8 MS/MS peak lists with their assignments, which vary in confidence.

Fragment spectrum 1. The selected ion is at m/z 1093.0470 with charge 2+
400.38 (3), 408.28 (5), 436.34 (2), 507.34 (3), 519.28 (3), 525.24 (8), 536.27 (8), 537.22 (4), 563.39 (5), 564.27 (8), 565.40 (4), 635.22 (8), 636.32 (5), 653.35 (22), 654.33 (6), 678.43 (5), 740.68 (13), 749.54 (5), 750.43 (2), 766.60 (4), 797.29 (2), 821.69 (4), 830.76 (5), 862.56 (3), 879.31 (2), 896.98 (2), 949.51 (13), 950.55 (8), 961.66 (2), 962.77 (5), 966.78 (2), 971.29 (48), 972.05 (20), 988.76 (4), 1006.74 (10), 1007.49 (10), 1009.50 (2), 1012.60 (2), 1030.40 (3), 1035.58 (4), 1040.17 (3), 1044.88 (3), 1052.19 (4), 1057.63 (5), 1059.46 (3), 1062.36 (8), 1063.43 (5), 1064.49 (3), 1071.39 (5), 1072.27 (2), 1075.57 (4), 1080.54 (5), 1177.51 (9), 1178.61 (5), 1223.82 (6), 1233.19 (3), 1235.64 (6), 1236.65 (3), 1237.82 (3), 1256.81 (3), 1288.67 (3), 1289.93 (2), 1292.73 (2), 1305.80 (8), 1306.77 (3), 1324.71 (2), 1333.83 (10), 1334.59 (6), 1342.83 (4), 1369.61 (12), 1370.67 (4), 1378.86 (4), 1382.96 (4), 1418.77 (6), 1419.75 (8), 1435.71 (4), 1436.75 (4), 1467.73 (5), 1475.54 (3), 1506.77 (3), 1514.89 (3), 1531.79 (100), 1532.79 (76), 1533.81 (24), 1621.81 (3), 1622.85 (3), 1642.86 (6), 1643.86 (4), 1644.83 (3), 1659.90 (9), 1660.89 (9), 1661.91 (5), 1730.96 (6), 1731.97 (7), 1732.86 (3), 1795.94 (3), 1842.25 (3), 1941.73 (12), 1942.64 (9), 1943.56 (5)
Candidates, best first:
- GDAPLAQPEQDISLADYGVPK picked at isotope +1 (prob. 0.98)
Mods: none
Matched intensity: 58%
Marked peaks:
y4 400.38
y5 563.39
y6 678.43
y7 749.54
y8 862.56
y9 949.51
y11 1177.51
y12 1305.80
y14 1531.79
y15 1659.90
y16 1730.96
y18^2+ 971.29
y19^2+ 1006.74
b6 525.24
b7 653.35
b8 750.43
b10 1007.49
b12 1235.64
b14 1435.71
b15 1506.77
b16 1621.81
y12-NH3 1288.67
y15-NH3 1642.86
b5-H2O 436.34
b6-H2O 507.34
b7-H2O 635.22
b14-NH3 1418.77
b7 isotope 654.33
y9 isotope 950.55
y11 isotope 1178.61
b12 isotope 1236.65
y12 isotope 1306.77
b14 isotope 1436.75
y14 isotope 1532.79
b16 isotope 1622.85
y15-NH3 isotope 1643.86
y15 isotope 1660.89
y16 isotope 1731.97

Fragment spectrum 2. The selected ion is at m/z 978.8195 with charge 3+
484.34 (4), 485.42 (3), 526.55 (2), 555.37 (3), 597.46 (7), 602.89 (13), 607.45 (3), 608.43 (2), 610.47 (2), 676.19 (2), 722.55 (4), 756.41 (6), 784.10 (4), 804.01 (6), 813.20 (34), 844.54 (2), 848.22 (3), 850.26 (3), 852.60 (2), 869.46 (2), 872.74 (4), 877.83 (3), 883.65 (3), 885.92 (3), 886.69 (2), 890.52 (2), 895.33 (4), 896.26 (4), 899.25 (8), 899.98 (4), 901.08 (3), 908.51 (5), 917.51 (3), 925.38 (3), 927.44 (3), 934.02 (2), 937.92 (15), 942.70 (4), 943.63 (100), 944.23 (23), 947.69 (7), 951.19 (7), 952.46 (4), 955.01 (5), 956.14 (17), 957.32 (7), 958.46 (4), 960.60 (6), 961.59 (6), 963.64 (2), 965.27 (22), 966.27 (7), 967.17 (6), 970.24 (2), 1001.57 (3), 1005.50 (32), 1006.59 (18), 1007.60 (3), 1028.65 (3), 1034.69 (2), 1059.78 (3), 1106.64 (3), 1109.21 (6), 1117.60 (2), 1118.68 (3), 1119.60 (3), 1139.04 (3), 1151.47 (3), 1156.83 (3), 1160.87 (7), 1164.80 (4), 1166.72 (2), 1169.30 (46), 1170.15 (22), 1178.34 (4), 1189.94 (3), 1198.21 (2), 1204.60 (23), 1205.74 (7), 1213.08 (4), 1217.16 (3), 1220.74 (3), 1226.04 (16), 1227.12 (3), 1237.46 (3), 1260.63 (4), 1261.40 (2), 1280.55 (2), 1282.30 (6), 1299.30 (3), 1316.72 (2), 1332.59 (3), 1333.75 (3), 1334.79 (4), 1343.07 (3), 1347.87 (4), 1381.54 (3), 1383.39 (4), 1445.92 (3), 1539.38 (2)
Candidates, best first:
- APAMLLPHESTVSHENTIPADDFTIAR picked at isotope +1 (prob. 0.95)
- APAMLLPHESTVSHEN[Deamidated]TIPADDFTIAR (prob. 0.05)
A deamidated peptide is hard to tell from a heavier isotope of the unmodified one.
Mods: none
Matched intensity: 31%
Marked peaks, assuming the first:
y5 607.45
y6 722.55
y9 1005.50
y10 1118.68
y12 1333.75
y17^2+ 944.23
y21^2+ 1169.30
y22^2+ 1226.04
y24^3+ 899.25
b5 484.34
b6 597.46
b9 960.60
b13 1334.79
b18^2+ 965.27
b18-H2O^2+ 956.14
y9 isotope 1006.59

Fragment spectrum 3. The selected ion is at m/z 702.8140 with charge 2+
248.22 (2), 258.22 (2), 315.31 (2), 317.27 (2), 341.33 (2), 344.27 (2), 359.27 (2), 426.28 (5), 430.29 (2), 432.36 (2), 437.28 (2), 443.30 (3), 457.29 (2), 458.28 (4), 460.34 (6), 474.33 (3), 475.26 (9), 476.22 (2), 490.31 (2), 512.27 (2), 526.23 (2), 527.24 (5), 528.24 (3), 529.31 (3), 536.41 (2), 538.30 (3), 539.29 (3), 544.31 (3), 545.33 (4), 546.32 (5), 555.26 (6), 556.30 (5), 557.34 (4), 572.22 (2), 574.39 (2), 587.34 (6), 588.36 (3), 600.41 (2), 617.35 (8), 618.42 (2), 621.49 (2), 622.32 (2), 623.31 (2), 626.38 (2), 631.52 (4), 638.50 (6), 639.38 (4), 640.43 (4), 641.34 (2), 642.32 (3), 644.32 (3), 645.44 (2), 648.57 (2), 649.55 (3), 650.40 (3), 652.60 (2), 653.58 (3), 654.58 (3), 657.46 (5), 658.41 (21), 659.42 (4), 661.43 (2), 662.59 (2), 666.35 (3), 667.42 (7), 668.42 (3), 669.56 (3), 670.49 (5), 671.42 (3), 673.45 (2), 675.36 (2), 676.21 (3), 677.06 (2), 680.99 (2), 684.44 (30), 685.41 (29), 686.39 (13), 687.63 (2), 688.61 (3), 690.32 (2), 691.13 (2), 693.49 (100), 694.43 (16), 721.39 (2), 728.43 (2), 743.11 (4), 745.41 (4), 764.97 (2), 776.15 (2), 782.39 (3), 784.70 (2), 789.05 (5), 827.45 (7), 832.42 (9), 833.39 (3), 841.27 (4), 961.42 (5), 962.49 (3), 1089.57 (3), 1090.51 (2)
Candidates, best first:
- QWQESQANDAAR picked at isotope +1 (prob. 0.90)
Mods: none
Matched intensity: 34%
Marked peaks:
y3 317.27
y4 432.36
y5 546.32
y6 617.35
y7 745.41
y8 832.42
y9 961.42
y10 1089.57
b3 443.30
b4 572.22
y5-NH3 529.31
b3-NH3 426.28
b4-NH3 555.26
b5-NH3 642.32
a4 544.31
p-H2O^2+ 693.49
y6 isotope 618.42
y8 isotope 833.39
y9 isotope 962.49
y10 isotope 1090.51

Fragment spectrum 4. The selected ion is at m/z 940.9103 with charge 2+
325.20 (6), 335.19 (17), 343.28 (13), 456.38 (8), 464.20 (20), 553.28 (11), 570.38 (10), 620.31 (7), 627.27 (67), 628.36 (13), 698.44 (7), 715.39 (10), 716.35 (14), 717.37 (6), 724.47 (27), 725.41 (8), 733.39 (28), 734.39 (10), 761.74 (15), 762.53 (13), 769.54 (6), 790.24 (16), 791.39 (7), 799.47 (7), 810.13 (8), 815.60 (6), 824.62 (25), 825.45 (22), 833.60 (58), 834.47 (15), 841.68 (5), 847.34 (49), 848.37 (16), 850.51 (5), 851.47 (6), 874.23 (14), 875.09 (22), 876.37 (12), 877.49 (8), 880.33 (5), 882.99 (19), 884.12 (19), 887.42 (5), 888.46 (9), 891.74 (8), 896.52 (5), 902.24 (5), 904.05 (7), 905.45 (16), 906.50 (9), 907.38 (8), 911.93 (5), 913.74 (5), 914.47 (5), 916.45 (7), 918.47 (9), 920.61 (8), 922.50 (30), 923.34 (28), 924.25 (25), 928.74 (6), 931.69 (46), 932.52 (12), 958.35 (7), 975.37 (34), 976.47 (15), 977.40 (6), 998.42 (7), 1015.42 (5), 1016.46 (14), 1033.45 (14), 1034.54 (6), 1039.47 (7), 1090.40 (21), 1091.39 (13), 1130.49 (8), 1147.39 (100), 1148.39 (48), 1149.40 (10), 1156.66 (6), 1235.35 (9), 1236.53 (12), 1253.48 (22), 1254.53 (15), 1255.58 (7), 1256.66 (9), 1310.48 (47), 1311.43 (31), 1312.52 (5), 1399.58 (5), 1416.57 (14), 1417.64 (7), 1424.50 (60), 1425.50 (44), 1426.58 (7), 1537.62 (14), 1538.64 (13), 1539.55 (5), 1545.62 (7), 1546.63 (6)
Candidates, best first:
- ITQINYGDQGYYEC[Carbamidomethyl]R picked at isotope +1 (prob. 0.55)
- ITQIN[Deamidated]YGDQGYYEC[Carbamidomethyl]R (prob. 0.15)
- ITQINYGDQ[Deamidated]GYYEC[Carbamidomethyl]R (prob. 0.10)
Marked peaks, assuming the first:
y2 335.19
y3 464.20
y4 627.27
y5 790.24
y6 847.34
y7 975.37
y8 1090.40
y9 1147.39
y10 1310.48
y11 1424.50
y12 1537.62
y12^2+ 769.54
y13^2+ 833.60
b3 343.28
b4 456.38
b5 570.38
b6 733.39
b8 905.45
b9 1033.45
b11 1253.48
b12 1416.57
b13 1545.62
y7-NH3 958.35
b3-H2O 325.20
b5-NH3 553.28
b6-H2O 715.39
b6-NH3 716.35
b8-H2O 887.42
b8-NH3 888.46
b9-H2O 1015.42
b9-NH3 1016.46
b11-NH3 1236.53
b12-NH3 1399.58
p-H2O^2+ 931.69
y4 isotope 628.36
b6-NH3 isotope 717.37
b6 isotope 734.39
y5 isotope 791.39
y6 isotope 848.37
b8 isotope 906.50
y7 isotope 976.47
b9 isotope 1034.54
y8 isotope 1091.39
y9 isotope 1148.39
b11 isotope 1254.53
y10 isotope 1311.43
b12 isotope 1417.64
y11 isotope 1425.50
y12 isotope 1538.64
b13 isotope 1546.63

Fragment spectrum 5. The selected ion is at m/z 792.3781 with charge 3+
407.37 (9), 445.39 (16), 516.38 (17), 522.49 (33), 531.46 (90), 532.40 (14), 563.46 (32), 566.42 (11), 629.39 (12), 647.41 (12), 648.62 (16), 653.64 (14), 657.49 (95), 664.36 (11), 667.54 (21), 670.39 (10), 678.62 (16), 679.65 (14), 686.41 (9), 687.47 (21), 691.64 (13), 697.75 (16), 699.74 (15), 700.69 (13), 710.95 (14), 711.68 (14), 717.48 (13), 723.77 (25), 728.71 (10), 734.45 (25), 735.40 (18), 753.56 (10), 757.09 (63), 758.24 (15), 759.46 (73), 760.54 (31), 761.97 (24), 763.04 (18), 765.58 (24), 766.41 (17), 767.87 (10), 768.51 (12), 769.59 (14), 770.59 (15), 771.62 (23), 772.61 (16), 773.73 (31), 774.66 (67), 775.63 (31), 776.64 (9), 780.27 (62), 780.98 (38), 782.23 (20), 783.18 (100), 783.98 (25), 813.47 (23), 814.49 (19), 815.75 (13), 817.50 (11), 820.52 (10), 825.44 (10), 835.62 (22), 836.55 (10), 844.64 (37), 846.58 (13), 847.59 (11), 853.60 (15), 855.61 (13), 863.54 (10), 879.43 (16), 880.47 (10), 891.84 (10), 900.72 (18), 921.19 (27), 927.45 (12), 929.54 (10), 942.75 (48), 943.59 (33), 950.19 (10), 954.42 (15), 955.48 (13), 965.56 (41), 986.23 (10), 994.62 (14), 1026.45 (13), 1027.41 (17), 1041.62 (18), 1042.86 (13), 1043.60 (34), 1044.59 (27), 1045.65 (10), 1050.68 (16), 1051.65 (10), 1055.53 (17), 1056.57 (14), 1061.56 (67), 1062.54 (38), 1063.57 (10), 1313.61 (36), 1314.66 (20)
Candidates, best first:
- TSPSGGAEGPLSSNAPETSMAGLQK picked at isotope +1 (prob. 0.99)
Mods: none
Matched intensity: 27%
Marked peaks:
y4 445.39
y5 516.38
y6 647.41
y7 734.45
y10 1061.56
y10^2+ 531.46
y13^2+ 667.54
y14^2+ 710.95
y17^2+ 844.64
b11 954.42
b15 1313.61
b15^2+ 657.49
b17^2+ 770.59
b21^2+ 965.56
b23^2+ 1050.68
y8 or y17-H2O^2+ 835.62
b12 or b23-H2O^2+ 1041.62
y10 isotope 1062.54
b15 isotope 1314.66

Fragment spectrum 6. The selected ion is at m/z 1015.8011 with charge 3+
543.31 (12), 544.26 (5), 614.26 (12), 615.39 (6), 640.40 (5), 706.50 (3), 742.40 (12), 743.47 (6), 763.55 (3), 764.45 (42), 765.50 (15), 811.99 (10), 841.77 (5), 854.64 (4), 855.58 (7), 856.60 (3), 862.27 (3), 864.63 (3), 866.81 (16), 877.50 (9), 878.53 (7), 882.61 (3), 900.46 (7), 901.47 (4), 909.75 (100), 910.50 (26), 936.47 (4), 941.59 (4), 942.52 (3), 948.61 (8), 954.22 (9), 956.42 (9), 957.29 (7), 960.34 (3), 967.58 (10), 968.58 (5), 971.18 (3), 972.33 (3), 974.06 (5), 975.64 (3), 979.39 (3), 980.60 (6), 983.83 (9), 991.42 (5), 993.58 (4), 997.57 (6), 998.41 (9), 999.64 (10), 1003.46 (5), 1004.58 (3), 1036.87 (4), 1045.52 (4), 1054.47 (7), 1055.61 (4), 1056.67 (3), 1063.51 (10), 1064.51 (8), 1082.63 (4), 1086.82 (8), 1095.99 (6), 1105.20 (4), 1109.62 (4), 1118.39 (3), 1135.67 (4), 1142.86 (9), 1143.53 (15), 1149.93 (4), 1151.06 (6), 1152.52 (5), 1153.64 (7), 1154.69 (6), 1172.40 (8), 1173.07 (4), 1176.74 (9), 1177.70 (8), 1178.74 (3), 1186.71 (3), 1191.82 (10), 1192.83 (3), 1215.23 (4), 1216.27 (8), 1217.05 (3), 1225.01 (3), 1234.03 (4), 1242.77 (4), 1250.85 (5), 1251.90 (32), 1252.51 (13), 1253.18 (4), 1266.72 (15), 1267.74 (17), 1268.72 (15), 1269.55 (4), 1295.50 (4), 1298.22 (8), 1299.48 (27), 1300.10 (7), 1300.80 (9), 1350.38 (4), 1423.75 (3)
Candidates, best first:
- GTPGSITMTSFDNN[Deamidated]AFC[Carbamidomethyl]TWTIQAPVGDR (prob. 0.30)
- GTPGSITMTSFDN[Deamidated]NAFC[Carbamidomethyl]TWTIQAPVGDR (prob. 0.20)
- GTPGSITMTSFDNNAFC[Carbamidomethyl]TWTIQAPVGDR picked at isotope +1 (prob. 0.05)
Marked peaks, assuming the first:
y5 543.31
y7 742.40
y8 855.58
y9 956.42
y17^2+ 983.83
b23^2+ 1251.90
b24^2+ 1300.80
b21-H2O^2+ 1143.53
y6 or b7 614.26
y21^2+ or b22^2+ 1216.27
y5 isotope 544.26
y7 isotope 743.47
y8 isotope 856.60

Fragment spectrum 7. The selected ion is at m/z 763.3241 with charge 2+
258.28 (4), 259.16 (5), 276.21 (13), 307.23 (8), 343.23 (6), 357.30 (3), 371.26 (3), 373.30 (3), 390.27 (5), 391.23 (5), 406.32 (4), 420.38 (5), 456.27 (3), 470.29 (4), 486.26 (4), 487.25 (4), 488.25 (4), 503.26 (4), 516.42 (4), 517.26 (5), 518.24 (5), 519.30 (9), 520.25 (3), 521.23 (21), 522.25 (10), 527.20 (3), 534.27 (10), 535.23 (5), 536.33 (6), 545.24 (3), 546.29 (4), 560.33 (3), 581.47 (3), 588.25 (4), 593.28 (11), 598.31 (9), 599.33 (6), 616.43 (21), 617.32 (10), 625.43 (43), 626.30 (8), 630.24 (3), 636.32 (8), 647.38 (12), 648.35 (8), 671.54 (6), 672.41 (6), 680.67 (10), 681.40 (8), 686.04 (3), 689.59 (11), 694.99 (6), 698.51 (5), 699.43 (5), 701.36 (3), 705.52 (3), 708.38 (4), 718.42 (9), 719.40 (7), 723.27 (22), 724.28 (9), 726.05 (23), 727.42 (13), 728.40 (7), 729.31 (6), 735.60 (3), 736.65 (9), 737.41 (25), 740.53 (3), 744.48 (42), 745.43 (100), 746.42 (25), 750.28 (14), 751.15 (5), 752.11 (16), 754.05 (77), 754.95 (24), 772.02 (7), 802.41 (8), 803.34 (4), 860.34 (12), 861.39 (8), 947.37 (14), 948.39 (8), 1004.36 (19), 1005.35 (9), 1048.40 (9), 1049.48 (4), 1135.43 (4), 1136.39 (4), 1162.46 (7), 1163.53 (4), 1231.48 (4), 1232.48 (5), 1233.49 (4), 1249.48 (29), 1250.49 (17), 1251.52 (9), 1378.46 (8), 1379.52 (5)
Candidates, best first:
- FQSNTSHSDMNEK picked at isotope +1 (prob. 0.99)
Mods: none
Matched intensity: 36%
Marked peaks:
y3 390.27
y4 521.23
y5 636.32
y6 723.27
y7 860.34
y8 947.37
y9 1048.40
y10 1162.46
b7 802.41
b9 1004.36
b10 1135.43
b12 1378.46
y4-H2O 503.26
y2 or b2 276.21
y11-H2O^2+ or b11-H2O^2+ 616.43
y11^2+ or b11^2+ 625.43
y11 or b11 1249.48
p-H2O^2+ 754.05
y6 isotope 724.28
b7 isotope 803.34
y8 isotope 948.39
b9 isotope 1005.35
y9 isotope 1049.48
b10 isotope 1136.39
y10 isotope 1163.53
b12 isotope 1379.52

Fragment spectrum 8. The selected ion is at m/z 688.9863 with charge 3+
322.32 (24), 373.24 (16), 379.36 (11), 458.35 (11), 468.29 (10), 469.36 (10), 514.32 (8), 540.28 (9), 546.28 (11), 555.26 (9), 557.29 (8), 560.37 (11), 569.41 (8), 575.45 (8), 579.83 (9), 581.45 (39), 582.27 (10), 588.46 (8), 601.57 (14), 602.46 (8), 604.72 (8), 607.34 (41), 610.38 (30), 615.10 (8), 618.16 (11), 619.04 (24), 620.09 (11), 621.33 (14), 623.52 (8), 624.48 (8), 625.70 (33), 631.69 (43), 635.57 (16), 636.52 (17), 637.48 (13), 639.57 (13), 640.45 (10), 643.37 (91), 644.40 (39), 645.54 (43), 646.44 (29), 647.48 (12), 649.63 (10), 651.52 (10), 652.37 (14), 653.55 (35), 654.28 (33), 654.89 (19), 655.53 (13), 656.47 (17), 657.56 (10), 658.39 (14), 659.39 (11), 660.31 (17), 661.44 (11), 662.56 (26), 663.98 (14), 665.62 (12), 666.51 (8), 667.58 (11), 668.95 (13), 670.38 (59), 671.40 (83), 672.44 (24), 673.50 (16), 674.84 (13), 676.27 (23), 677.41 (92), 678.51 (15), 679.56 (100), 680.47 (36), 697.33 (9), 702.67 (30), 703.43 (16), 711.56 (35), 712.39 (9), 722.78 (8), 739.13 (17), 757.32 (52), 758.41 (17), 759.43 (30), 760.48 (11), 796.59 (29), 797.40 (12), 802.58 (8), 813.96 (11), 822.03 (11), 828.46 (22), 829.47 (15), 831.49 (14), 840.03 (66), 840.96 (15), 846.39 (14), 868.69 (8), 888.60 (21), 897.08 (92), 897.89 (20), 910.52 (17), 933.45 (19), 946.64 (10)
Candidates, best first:
- GDVNSDNAHLNVANPGDQAR picked at isotope +1 (prob. 0.80)
- GDVN[Deamidated]SDNAHLNVANPGDQAR (prob. 0.10)
- GDVNSDN[Deamidated]AHLNVANPGDQAR (prob. 0.05)
A deamidated peptide is hard to tell from a heavier isotope of the unmodified one.
Marked peaks, assuming the first:
y5 546.28
y6 643.37
y7 757.32
y8 828.46
y14^2+ 739.13
y15^2+ 796.59
y16^2+ 840.03
y17^2+ 897.08
y18^2+ 946.64
y18^3+ 631.69
b12^2+ 619.04
b13^2+ 654.28
b14^2+ 711.56
y6 isotope 644.40
y7 isotope 758.41
y8 isotope 829.47

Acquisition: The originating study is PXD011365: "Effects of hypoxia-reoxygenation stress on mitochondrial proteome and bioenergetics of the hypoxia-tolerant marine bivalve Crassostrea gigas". The biological material was derived from Magallana gigas. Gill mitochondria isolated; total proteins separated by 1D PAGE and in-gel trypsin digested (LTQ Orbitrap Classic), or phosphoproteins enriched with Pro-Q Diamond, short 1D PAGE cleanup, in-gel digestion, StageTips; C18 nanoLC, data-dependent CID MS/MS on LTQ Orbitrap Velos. enzyme=trypsin. Fragment m/z values are accurate only to about 0.5.